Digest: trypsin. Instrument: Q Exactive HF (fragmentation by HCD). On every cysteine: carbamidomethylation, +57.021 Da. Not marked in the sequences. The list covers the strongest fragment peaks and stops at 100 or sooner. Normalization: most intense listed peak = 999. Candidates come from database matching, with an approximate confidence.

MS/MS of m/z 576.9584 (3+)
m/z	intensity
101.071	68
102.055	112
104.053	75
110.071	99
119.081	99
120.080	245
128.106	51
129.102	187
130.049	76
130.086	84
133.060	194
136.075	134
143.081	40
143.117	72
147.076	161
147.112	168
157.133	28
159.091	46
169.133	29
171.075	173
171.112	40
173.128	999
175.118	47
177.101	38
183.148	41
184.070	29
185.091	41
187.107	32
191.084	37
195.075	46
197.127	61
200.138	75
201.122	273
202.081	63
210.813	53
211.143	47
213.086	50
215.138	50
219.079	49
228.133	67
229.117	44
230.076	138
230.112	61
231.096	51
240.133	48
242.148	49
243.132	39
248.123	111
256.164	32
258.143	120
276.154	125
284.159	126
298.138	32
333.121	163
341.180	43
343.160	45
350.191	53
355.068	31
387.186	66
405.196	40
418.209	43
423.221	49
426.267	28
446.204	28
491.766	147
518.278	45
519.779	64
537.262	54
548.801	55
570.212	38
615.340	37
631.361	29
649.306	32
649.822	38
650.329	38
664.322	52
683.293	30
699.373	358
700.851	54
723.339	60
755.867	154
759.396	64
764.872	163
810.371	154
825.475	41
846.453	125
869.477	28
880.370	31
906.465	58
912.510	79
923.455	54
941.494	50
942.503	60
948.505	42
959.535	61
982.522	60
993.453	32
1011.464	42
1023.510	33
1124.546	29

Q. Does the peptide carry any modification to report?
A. None to report.

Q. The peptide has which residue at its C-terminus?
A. Lysine, symbol K.

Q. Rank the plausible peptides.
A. SIETSDHLSQLLEEK (prob. 99%)

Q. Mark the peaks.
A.
ion	m/z
imm Q	101.071
imm E	102.055
imm H	110.071
y1-H2O	129.102
y1-NH3	130.086
y1	147.112
a2	173.128
b2	201.122
y2-H2O	258.143
y2	276.154
y3-H2O	387.186
y3	405.196
y4	518.278
y9++	548.801
y5	631.361
y13-H2O++	755.867
y13++	764.872
y7	846.453
y8-NH3	942.503
y8	959.535

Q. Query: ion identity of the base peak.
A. Identity of m/z 173.128: a2 - the first 2 residues (SI), charge 1+, minus CO.

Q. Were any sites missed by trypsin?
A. It has none.